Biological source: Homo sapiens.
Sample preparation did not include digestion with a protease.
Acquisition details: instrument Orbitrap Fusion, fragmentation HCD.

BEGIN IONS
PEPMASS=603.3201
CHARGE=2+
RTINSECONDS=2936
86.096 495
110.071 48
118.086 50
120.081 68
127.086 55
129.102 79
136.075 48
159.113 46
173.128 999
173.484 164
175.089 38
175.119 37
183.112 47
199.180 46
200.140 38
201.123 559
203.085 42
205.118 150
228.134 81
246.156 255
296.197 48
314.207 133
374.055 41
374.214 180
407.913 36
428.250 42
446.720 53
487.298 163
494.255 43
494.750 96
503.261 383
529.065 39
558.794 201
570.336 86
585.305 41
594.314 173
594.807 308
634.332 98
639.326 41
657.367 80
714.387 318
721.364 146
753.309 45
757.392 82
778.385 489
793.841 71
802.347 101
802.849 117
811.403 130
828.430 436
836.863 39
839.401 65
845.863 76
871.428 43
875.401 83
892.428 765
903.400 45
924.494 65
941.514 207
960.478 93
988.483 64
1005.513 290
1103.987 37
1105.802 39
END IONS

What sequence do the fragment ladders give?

The neutral mass calculated from the precursor m/z 603.3201 and charge 2+ is 1204.626 Da.

Here is the y series, read from the C-terminus and starting from water plus a proton (19.018):
y2 246.156: +227.138 = maybe A + R, or L/I + N, or Q + V; order not shown
y3 374.214: +128.058 = Q
y4 487.298: +113.084 = L/I
y5 634.332: +147.034 = M(+15.99)
y6 721.364: +87.032 = S
y7 778.385: +57.021 = G
y8 892.428: +114.043 = N
y9 1005.513: +113.085 = L/I
Between the last y ion and the whole peptide (MH+): 200.12 = maybe L/I + S, or T + V; order not shown

b series, read from the N-terminus, starting from a proton (1.007):
b2 201.123: +200.116 = maybe L/I + S, or T + V; order not shown
b3 314.207: +113.084 = L/I
b4 428.250: +114.043 = N
b? 960.478: +532.228 = residues not identified by this step
Final b -> MH+ less water: 227.14 = maybe A + R, or K + V, or L/I + N, or Q + V; order not shown

Putting the steps together: <gap 200.116>LNGSM(ox)LQ<gap 227.138>. This is not a full sequence. I and L are not distinguished.

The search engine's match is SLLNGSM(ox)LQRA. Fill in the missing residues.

200.116: SL, 200.116 by calculation
227.138: RA, 227.138 by calculation
Calculated mass 1204.623 Da; observed 1204.626 Da.

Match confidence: near certain
Marked peaks: y2 246.16, y3 374.21, y4 487.30, y5 634.33, y6 721.36, y7 778.39, y8 892.43, y8++ 446.72, y9 1005.51, y9++ 503.26, b2 201.12, b3 314.21, b4 428.25, b9 960.48, b10++ 558.79, y5-CH4SO 570.34, y6-CH4SO 657.37, y7-CH4SO 714.39, y8-CH4SO 828.43, y8-NH3 875.40, y9-CH4SO 941.51, y9-NH3 988.48, y9-H2O++ 494.26, y9-NH3++ 494.75, b2-H2O 183.11, b3-H2O 296.20, a2 173.13, prec-H2O++ 594.31, prec-NH3++ 594.81, internal LN-CO 200.14, internal LN 228.13, immonium L/I 86.10